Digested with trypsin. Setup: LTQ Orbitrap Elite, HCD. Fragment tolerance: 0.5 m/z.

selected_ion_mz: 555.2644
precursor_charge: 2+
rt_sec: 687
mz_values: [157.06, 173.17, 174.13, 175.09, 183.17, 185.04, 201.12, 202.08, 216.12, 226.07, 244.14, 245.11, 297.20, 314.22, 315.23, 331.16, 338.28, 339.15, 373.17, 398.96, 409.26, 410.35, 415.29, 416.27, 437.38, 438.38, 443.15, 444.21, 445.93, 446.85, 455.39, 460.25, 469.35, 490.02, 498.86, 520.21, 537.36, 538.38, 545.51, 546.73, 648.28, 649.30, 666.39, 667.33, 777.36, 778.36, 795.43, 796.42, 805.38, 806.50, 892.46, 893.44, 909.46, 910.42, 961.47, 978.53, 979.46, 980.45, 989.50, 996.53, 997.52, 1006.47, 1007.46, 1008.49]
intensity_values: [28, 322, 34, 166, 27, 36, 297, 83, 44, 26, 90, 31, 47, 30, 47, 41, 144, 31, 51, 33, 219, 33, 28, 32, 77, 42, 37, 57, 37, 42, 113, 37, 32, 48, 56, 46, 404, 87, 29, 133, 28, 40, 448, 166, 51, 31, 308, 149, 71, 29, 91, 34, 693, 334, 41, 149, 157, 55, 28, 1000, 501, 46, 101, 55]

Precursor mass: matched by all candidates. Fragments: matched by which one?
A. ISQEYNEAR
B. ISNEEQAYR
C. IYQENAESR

ISNEEQAYR, candidate B. A count of matched b and y ions gives 7 for A, 13 for B and 4 for C.

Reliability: confident
Ion assignments:
ion	m/z
y8	996.53
y7	909.46
y8 13C	997.52
y5	666.39
y4	537.36
y7 13C	910.42
a2	173.17
y6	795.43
b2	201.12
y3	409.26
y1	175.09
y5 13C	667.33
y8-17	979.46
y6 13C	796.42
y8-18	978.53
y2	338.28
y7^2	455.39
y7-17	892.46
y4 13C	538.38
b4	444.21
y8^2	498.86
y8-17 13C	980.45
y6-18	777.36
b3	315.23
b3-18	297.20
y5-17	649.30
y7-17 13C	893.44
y3 13C	410.35
a4	416.27
y5-18	648.28
b2-18	183.17